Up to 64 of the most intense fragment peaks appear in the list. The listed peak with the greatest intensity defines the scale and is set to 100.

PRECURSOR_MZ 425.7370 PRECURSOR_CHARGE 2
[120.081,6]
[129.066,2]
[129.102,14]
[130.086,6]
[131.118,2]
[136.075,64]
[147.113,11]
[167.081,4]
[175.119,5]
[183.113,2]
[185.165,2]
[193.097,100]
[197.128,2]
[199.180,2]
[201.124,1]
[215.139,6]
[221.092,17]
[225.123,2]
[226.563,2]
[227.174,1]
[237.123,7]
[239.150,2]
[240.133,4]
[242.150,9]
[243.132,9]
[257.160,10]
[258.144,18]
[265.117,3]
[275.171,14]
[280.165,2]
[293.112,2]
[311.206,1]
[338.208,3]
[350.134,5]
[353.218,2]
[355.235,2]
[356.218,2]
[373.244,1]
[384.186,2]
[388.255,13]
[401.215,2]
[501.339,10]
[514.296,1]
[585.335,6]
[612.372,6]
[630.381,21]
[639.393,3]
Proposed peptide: GYEIIQK
Certainty: 0.50
Other candidates: GYELIQK [0.50]
Leucine and isoleucine cannot be told apart here.
Annotated peaks under the best match: 129.102 y1-H2O, 130.086 y1-NH3, 136.075 immonium Y, 147.113 y1, 193.097 a2, 199.180 int II-CO, 215.139 int EI-CO, 221.092 b2, 225.123 int EI-H2O, 227.174 int II, 242.150 int IQ, 243.132 int EI, 257.160 y2-H2O, 258.144 y2-NH3, 265.117 int YE-CO, 275.171 y2, 293.112 int YE, 338.208 int EII-H2O, 350.134 b3, 355.235 int IIQ, 356.218 int EII, 388.255 y3, 501.339 y4, 612.372 y5-H2O, 630.381 y5

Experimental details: Sample source (organism): Fervidobacterium pennivorans DSM 9078. Experimental condition: strain: DSM 9078; genome: CP003260. Proteins were subjected to digestion with trypsin. Data were collected on Orbitrap Exploris 480.